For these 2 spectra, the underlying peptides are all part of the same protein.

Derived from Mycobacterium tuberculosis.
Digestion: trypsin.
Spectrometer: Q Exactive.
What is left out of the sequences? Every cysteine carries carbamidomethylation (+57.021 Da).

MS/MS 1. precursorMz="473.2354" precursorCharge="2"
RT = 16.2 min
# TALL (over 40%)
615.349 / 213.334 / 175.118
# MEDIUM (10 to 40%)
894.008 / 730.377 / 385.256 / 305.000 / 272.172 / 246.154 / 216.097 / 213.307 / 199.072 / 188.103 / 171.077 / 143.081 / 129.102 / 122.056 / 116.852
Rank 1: NTDTELPR (0.99)
Interpreted peaks: 175.118 is y1; 188.103 is a2; 199.072 is b2-NH3; 216.097 is b2; 272.172 is y2; 385.256 is y3; 615.349 is y5; 730.377 is y6

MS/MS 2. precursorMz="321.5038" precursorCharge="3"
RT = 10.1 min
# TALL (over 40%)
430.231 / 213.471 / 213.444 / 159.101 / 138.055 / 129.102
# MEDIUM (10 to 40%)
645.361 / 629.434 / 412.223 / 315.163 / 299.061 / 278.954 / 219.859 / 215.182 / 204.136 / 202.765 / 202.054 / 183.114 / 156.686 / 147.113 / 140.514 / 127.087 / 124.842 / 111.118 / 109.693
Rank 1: AM[Oxidation]VSKPEGK (0.99)
Interpreted peaks: 129.102 is y1-H2O; 147.113 is y1; 204.136 is y2; 315.163 is y3-H2O; 412.223 is y4-H2O; 430.231 is y4; 645.361 is y6

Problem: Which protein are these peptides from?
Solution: Cytochrome c oxidase subunit 2 (ctaC, P9WP69).

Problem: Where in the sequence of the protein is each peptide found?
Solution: NTDTELPR (101-108), AMVSKPEGK (188-196).

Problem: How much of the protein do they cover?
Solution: 17 out of 363 residues (5%).